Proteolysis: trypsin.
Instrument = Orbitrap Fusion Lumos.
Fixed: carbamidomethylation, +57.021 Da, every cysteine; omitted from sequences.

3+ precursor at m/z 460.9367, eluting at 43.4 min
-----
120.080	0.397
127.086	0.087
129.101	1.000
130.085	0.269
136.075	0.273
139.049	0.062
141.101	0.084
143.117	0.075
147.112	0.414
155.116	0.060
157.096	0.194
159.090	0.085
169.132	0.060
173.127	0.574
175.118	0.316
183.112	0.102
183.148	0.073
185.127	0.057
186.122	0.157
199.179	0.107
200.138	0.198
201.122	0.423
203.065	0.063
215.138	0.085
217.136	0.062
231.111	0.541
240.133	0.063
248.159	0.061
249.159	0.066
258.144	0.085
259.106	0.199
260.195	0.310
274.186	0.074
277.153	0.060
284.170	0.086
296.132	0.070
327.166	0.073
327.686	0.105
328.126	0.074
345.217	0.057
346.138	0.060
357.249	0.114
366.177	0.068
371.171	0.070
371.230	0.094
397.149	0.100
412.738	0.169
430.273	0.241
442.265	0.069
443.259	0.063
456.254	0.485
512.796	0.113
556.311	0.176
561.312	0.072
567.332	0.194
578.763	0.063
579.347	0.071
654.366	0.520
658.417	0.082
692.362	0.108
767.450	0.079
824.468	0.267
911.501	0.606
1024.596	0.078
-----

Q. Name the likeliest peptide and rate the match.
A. GVLSLSGLSHGVVR
Confidence: almost certain, 99%
Other contenders: n/a

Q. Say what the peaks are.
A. {"a2": 129.101, "b2": 157.096, "internal LS-CO": 173.127, "y1": 175.118, "internal LS-H2O": 183.112, "internal LS": 201.122, "internal LSG-H2O": 240.133, "internal LSG": 258.144, "y2": 274.186, "y5^2+": 284.170, "y6^2+": 327.686, "y8^2+": 412.738, "y4": 430.273, "y9^2+": 456.254, "y10^2+": 512.796, "y11^2+": 556.311, "y5": 567.332, "y6": 654.366, "y7": 767.450, "y8": 824.468, "y9": 911.501}

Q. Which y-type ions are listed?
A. y1, y2, y4, y5, y6, y7, y8, y9, y10 and y11.